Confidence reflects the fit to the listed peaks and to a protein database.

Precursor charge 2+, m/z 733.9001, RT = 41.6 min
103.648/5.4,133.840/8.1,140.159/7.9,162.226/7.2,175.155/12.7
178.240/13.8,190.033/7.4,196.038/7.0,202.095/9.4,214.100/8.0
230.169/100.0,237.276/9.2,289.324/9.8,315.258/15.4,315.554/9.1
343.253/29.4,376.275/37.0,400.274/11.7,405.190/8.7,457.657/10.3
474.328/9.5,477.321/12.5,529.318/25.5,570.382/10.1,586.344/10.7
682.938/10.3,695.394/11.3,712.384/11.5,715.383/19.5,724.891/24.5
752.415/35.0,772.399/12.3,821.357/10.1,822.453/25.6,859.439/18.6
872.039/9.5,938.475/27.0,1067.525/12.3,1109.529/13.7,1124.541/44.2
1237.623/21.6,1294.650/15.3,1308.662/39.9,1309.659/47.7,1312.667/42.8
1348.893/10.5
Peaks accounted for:
tag ion	230.169
a1	315.258
b1	343.253
y1	376.275
b2	400.274
y2	477.321
b3	529.318
b4	586.344
y4	695.394
b5	715.383
parent-H2O 2+	724.891
y5	752.415
b6	772.399
b7	859.439
y7	938.475
y8	1067.525
y9	1124.541
Match: [TMT6plex]-LGEGEGSMTK[TMT6plex]
Estimated confidence: 99%
Mods: a TMT 6/10/11-plex tag on the N-terminus and a TMT 6/10/11-plex tag on K10; Monoisotopic mass: 1465.7852 Da; Share of listed intensity explained: 52%; Bonds covered: 9 of 9; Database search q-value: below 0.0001; Neutral mass: 1465.786 Da

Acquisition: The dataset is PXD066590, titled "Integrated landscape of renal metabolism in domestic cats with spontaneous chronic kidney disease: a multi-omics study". The sample under study is from Felis catus. Tissue bead-beaten in RIPA, spiked with beta-lactoglobulin, reduced, alkylated, acetone precipitated, trypsin/Lys-C digested, TMT 6-plex labelled, pooled, RP and SCX cleaned; nanoLC-MS/MS on Orbitrap Fusion Lumos, three injections per TMT set. Experimental condition: material: kidney cortex. Digestion protease: trypsin. The instrument in this experiment was Orbitrap Fusion Lumos.